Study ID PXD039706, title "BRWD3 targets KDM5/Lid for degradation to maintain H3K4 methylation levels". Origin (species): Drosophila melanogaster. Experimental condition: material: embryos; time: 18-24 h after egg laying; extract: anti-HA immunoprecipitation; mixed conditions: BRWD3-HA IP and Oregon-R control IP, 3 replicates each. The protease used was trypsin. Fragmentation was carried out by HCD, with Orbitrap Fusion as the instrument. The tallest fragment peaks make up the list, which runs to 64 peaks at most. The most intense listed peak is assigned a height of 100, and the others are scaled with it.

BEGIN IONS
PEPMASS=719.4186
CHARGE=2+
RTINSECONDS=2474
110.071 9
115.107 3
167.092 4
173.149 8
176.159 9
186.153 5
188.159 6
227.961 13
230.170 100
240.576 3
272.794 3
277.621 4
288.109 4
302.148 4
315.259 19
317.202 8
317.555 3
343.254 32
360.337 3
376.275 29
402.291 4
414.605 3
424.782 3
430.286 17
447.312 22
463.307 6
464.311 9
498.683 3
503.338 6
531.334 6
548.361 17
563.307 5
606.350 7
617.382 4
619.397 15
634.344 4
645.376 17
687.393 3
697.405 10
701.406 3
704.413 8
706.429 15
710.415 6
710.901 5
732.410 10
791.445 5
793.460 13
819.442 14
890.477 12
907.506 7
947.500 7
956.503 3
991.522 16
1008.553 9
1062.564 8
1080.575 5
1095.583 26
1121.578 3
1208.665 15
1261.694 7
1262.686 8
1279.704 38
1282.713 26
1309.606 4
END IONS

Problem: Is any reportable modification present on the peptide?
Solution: Yes. Mods: a TMT 6/10/11-plex tag on the N-terminus and a TMT 6/10/11-plex tag on K10.

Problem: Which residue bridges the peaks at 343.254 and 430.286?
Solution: It works out to 87.032, which fits serine (S) (residue mass 87.032).

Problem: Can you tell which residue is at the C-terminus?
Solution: That is lysine (K).

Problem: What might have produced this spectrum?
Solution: (+229.16)-LSTNSSATAK(+229.16)
Confidence: 99%

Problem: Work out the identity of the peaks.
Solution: 376.275: y1 | 447.312: y2 | 548.361: y3 | 619.397: y4 | 706.429: y5 | 793.460: y6 | 907.506: y7 | 1008.553: y8 | 1095.583: y9 | 343.254: b1 | 430.286: b2 | 531.334: b3 | 645.376: b4 | 732.410: b5 | 819.442: b6 | 890.477: b7 | 991.522: b8 | 1062.564: b9 | 315.259: a1 | 402.291: a2 | 503.338: a3 | 617.382: a4 | 704.413: a5 | 791.445: a6 | 710.415: prec-H2O^2+ | 710.901: prec-NH3^2+ | 230.170: intact tag